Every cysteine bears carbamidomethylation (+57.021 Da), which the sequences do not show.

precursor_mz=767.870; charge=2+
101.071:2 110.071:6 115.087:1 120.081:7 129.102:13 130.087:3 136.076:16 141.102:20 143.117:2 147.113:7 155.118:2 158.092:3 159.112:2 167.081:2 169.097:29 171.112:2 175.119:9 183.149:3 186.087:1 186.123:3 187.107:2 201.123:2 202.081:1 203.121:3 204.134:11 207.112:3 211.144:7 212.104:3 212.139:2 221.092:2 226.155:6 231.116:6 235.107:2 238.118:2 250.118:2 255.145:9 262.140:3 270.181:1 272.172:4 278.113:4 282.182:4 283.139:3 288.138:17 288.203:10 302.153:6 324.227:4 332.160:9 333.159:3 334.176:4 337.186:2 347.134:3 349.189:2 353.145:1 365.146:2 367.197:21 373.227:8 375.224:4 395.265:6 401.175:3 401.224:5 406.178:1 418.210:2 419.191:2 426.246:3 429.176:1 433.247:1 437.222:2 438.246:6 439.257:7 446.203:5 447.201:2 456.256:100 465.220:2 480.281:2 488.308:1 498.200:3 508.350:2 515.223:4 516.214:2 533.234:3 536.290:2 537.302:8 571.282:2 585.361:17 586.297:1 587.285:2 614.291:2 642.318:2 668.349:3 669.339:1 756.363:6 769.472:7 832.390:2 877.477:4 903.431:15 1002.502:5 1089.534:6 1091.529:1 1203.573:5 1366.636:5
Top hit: PAYNSVFNADPSPR 99%
Molecular formula: C68H99N19O22
Calculated mass: 1533.7212 Da
Explained intensity: 53%
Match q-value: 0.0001
Protein match: Actin-related protein 2/3 complex subunit 3 (NCU09572, Q7S4M8)
Protein positions: 2-15
Measured neutral mass: 1533.725 Da
Marked peaks: 120.081 F immonium | 136.076 Y immonium | 141.102 a2 | 158.092 y1-NH3 | 159.112 internal SV-CO | 169.097 b2 | 175.119 y1 | 186.087 internal NA | 187.107 internal SV | 202.081 internal NS | 207.112 internal AY-CO | 235.107 internal AY | 250.118 internal YN-CO | 255.145 y2-NH3 | 272.172 y2 | 278.113 internal YN | 332.160 b3 | 334.176 internal SVF | 347.134 internal YNS-H2O | 365.146 internal YNS | 418.210 a4 | 429.176 b4-NH3 | 438.246 y4-H2O | 446.203 b4 | 456.256 y4 | 515.223 b5-H2O | 516.214 b5-NH3 | 533.234 b5 | 571.282 y5 | 614.291 b6-H2O | 642.318 y6 | 756.363 y7 | 903.431 y8 | 1002.502 y9 | 1089.534 y10 | 1203.573 y11 | 1366.636 y12

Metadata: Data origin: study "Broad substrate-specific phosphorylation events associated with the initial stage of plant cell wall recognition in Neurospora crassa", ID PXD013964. The sample is from Neurospora crassa. Sample conditions: strain: FGSC 2489; genotype: wild type; medium: Vogel's salts, pre-grown on 2% sucrose; treatment: glucomannodextrins; dose: 2 mM; time: 2 minute. Protein digestion was performed with trypsin. The measurements were made on Q Exactive.